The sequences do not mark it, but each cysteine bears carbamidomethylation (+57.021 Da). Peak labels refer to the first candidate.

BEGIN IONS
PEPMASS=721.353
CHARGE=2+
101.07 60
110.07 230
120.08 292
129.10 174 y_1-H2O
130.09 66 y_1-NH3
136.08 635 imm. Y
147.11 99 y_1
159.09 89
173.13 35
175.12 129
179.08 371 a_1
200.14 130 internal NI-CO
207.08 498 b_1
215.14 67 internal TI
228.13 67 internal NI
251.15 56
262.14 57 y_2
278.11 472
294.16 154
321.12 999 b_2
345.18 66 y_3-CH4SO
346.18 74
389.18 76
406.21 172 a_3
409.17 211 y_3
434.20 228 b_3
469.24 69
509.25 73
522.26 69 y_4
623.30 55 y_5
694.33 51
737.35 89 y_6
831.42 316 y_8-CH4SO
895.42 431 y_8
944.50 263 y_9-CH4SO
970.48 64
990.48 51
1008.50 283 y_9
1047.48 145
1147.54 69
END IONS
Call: [+43.0058]-YNILGTNTIM[+15.9949]DK, probability 90%
Mods: carbamylation on the N-terminus and oxidation on M10 | Formula: C61H100N16O22S | Theoretical neutral mass: 1440.6919 Da | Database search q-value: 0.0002 | Precursor neutral mass: 1440.691 Da

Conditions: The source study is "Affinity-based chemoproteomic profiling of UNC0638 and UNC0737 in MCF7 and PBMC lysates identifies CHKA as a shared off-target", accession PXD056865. The biological material was derived from Homo sapiens. The sample: strain: MCF7; material: whole cell lysate; extract: affinity pull-down on immobilised UNC0965 (biotinylated UNC0638). The digestion used trypsin. MS instrument: Q Exactive. The software merged each recognised isotope cluster into one peak at charge 1.